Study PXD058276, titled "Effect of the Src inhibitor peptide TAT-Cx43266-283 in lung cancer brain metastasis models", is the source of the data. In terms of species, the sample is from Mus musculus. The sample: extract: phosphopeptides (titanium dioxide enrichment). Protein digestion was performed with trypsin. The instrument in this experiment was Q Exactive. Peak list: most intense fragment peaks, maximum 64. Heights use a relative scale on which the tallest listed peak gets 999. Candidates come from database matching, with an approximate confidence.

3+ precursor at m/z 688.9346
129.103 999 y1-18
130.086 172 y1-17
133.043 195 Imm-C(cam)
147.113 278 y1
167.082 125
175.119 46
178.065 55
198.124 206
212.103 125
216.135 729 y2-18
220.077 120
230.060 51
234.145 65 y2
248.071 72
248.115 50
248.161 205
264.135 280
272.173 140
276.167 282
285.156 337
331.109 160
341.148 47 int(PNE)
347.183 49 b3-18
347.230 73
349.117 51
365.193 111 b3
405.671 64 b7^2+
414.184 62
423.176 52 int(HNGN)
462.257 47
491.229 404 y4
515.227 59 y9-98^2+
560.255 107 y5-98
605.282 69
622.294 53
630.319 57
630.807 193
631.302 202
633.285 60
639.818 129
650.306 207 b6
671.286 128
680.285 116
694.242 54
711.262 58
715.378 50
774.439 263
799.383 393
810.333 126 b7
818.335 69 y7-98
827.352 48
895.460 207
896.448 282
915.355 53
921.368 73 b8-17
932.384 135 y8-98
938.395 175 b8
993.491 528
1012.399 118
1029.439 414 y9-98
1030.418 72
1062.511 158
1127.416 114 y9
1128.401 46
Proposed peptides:
1) VQHNGNC(+57.02)QPNEES(+79.97)PC(+57.02)SK, probability 99%
Modified residues: carbamidomethylation on C7, phosphorylation on S13 and carbamidomethylation on C15
Mass error: -0.3 ppm
Share of listed intensity explained: 44%
Cleavages seen: 7 of 16
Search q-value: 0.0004
Protein: Splicing regulatory glutamine/lysine-rich protein 1 (Srek1, Q8BZX4)
Location: 474-490